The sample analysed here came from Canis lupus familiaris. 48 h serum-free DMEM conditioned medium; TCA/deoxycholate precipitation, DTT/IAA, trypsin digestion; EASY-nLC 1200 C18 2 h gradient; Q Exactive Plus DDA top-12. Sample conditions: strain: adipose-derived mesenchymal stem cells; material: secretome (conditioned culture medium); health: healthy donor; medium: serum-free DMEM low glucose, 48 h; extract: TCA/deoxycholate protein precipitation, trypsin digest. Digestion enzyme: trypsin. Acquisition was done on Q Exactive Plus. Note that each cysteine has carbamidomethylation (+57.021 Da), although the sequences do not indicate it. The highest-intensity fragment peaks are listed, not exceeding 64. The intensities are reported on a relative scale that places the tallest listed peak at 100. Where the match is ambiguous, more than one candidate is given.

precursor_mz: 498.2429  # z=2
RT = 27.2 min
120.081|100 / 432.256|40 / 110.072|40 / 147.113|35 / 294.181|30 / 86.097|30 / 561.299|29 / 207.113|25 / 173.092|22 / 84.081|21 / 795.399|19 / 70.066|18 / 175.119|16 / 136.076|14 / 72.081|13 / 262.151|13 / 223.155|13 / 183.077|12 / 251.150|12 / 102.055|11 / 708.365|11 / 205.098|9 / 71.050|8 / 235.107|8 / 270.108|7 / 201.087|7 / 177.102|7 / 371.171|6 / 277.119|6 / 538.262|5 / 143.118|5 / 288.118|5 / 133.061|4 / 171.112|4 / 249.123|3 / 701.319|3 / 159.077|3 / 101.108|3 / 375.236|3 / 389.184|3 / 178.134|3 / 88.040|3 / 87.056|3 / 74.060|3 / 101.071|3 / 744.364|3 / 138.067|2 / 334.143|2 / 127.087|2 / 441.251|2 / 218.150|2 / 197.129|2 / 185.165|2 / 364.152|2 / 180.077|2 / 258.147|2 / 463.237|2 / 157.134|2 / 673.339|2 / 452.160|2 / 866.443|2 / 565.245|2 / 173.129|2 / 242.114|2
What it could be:
1) EASFEGISR [0.99]
Order taken from the database: none
Explained peaks: y1 at 175.119, y2 at 262.151, y3 at 375.236, y4 at 432.256, y5 at 561.299, y6 at 708.365, y7 at 795.399, y8 at 866.443, b2 at 201.087, b3 at 288.118, b2-18 at 183.077, b3-18 at 270.108, a1 at 102.055, a2 at 173.092, internal GI-28 at 143.118, internal AS at 159.077, internal GI at 171.112, internal SF-28 at 207.113, internal SF at 235.107, internal FE-28 at 249.123, internal GIS at 258.147, internal FE at 277.119, internal SFE at 364.152, imm. L/I at 86.097, imm. F at 120.081